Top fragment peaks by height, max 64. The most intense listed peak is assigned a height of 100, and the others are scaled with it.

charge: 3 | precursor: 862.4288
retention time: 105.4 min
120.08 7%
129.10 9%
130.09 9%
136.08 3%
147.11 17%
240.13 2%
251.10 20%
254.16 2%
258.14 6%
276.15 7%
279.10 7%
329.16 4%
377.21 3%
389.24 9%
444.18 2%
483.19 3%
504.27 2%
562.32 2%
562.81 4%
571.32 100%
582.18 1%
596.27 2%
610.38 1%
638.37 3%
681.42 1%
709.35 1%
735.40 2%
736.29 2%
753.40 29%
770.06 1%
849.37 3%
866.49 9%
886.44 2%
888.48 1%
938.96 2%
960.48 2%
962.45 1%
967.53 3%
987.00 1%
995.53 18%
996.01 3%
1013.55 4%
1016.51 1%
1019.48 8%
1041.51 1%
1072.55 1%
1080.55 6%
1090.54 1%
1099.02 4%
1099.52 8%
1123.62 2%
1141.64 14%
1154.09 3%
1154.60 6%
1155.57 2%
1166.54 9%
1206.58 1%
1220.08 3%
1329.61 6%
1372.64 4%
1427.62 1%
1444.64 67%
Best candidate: DYFGLLYEDRGDPRVWVDLEK (confidence 0.99)
Chemical formula: C119H173N29O36 | Calculated monoisotopic mass: 2584.2598 Da | Precursor mass error: +1.8 ppm | Bond coverage: 13 of 20 | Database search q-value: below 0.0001 | From protein: Protein 4.1 homolog isoform X1 (LOC113494423, A0A7E5VJS5) | Residues: 70-90 | Observed mass: 2584.265 Da | Residues the ladder does not order: D1-Y2, Y7-D9, R10-G11, P13-R14, V15-V17
Explained peaks: imm(F) = 120.08, y1-H2O+ = 129.10, y1-NH3+ = 130.09, imm(Y) = 136.08, y1+ = 147.11, a2+ = 251.10, int PR = 254.16, y2-H2O+ = 258.14, y2+ = 276.15, b2+ = 279.10, int DRG = 329.16, y3+ = 389.24, int DRGD = 444.18, b4+ = 483.19, y4+ = 504.27, y9-H2O++ = 562.32, y9-NH3++ = 562.81, y9++ = 571.32, b5+ = 596.27, int PRVWV = 638.37, b6+ = 709.35, y12++ = 735.40, int PRVWVD = 753.40, y7+ = 888.48, y15++ = 938.96, y16-NH3++ = 987.00, b17++ = 1041.51, y18++ = 1080.55, b18++ = 1099.02, b18++ iso1 = 1099.52, y9-H2O+ = 1123.62, y9+ = 1141.64, y19++ = 1154.09, y19++ iso1 = 1154.60, b20++ = 1220.08, b11+ = 1329.61, b12-NH3+ = 1427.62, b12+ = 1444.64

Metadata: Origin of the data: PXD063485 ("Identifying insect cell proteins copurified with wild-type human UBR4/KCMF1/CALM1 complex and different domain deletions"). The specimen is from Trichoplusia ni. Sample conditions: strain: High Five cells; material: purified recombinant human UBR4/KCMF1/CALM1 complex with copurified insect proteins; extract: HisTrap affinity and size-exclusion purification. Proteins were cut into peptides with trypsin. Mass spectrometer: Orbitrap Exploris 480. Fragmentation method: HCD.